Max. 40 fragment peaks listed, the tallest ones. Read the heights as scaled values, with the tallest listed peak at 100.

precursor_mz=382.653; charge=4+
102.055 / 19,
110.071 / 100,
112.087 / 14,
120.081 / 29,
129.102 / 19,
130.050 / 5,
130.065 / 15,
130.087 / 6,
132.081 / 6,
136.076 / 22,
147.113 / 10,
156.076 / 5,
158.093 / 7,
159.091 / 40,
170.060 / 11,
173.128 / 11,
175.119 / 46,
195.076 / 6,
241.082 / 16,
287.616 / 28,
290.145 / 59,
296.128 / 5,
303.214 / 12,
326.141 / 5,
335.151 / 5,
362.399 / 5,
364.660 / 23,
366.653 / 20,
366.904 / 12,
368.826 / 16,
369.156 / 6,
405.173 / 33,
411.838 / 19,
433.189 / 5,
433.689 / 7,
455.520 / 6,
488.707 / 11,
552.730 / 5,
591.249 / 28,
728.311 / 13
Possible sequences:
1. M[Oxidation]EEEQHHWDDR | confident, 99%
Chemical formula: C62H86N20O24S; Calculated monoisotopic mass: 1526.5845 Da; Bonds covered: 6 of 10; From protein: Zinc finger RNA-binding protein (ZFR, Q96KR1); Protein's organism: Homo sapiens; Neutral mass: 1526.583 Da
Peak annotations: y1 (175.119); y2 (290.145); y3 (405.173); y4 (591.249); y4^2 (296.128); y5 (728.311); y5^2 (364.660); y6^2 (433.189); y1-17 (158.093); y4-17^2 (287.616); y7-17^2 (488.707); y8-18^2 (552.730); parent-64^4 (366.653); immonium E (102.055); immonium H (110.071); immonium R-17 (112.087); immonium W (159.091); parent-64^4 isotope (366.904)

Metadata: The sample was taken from Homo sapiens. Conditions of this sample: method: Q Exactive, LC-MS/MS. The digesting enzyme was trypsin. Acquired with HCD fragmentation.